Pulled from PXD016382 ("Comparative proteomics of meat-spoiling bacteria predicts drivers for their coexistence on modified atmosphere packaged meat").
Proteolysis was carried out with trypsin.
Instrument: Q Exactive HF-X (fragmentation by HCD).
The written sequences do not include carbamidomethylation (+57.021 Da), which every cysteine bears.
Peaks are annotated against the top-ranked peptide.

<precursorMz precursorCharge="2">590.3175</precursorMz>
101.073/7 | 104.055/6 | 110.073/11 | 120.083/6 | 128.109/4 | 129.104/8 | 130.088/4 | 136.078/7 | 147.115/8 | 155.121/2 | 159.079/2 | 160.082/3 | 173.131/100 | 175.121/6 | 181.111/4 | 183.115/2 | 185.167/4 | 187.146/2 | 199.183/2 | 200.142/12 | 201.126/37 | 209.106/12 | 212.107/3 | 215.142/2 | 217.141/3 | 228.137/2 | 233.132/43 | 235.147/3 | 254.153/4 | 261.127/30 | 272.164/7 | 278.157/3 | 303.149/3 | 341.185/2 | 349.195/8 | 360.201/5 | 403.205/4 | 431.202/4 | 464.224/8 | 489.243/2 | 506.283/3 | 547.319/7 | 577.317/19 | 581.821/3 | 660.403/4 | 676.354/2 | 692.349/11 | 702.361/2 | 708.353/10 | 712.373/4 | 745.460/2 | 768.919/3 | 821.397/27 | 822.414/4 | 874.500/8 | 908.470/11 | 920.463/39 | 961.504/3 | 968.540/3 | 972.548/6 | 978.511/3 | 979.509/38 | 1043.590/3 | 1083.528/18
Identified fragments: y1+ at 147.115; y2+ at 278.157; y3+ at 349.195; y4+ at 464.224; y6+ at 708.353; y8+ at 908.470; y9+ at 979.509; b2+ at 201.126; b3+ at 272.164; y1-H2O+ at 129.104; y1-NH3+ at 130.088; y2-NH3+ at 261.127; y9-H2O+ at 961.504; b2-H2O+ at 183.115; b3-H2O+ at 254.153; b4-H2O+ at 341.185; a2+ at 173.131; int(AS) at 159.079; int(ASLM) at 403.205; int(MIDA) at 431.202; Imm-M at 104.055
Best candidate: TVASLMIDAMK (99%)
Formula: C50H90N12O16S2
Monoisotopic mass: 1178.6039 Da
Precursor mass error: +14.0 ppm
Bonds covered: 7 of 10
Measured neutral mass: 1178.620 Da
Stretches of unproven order: T1-V2, S4-L5, M6-I7